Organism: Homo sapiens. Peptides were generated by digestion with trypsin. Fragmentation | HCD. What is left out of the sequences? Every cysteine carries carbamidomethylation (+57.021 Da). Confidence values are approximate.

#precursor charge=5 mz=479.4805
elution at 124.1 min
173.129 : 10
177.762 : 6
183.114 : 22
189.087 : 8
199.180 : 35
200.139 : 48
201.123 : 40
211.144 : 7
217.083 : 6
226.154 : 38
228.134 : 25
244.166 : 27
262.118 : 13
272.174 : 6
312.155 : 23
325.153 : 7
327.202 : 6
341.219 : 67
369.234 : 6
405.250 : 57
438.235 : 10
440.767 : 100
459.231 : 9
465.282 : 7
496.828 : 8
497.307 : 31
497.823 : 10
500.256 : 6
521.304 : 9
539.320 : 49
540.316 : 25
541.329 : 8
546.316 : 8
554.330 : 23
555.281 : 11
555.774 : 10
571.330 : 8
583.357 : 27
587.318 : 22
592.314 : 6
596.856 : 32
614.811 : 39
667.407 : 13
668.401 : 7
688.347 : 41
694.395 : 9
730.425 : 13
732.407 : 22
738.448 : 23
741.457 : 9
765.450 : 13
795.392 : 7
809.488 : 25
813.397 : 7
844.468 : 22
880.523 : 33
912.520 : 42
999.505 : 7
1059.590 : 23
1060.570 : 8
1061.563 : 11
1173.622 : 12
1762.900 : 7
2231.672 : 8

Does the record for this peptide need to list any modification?
None.

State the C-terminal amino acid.
Lysine, written K.

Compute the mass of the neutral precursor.
Take the m/z, subtract 1.00728, multiply what remains by 5, and you get 2392.366 Da.

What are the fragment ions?
244.166 y2 +PK, 341.219 y3 +P, 539.320 y5 +PT, 667.407 y6 +K, 738.448 y7 +A, 809.488 y8 +A, 405.250 y8 2+, 880.523 y9 +A, 440.767 y9 2+, 497.307 y10 2+ +I, 554.330 y11 2+ +N, 201.123 b2 +LS, 765.450 b7, 912.520 b8 +F, 1059.590 b9 +F, 1173.622 b10 +N, 587.318 b10 2+, 226.154 y2-H2O, 521.304 y5-H2O, 183.114 b2-H2O, 312.155 b3-H2O, 173.129 a2, 189.087 internal-SE-CO, 200.139 internal-AK, 211.144 internal-PI, 217.083 internal-SE, 228.134 internal-NL, 262.118 internal-FN, 327.202 internal-KPT, 583.357 internal-PKPIF, 730.425 internal-PKPIFF, 732.407 internal-PIFFNL

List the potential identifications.
1. LSEPKPIFFNLNIAAAKPTPPK, 99%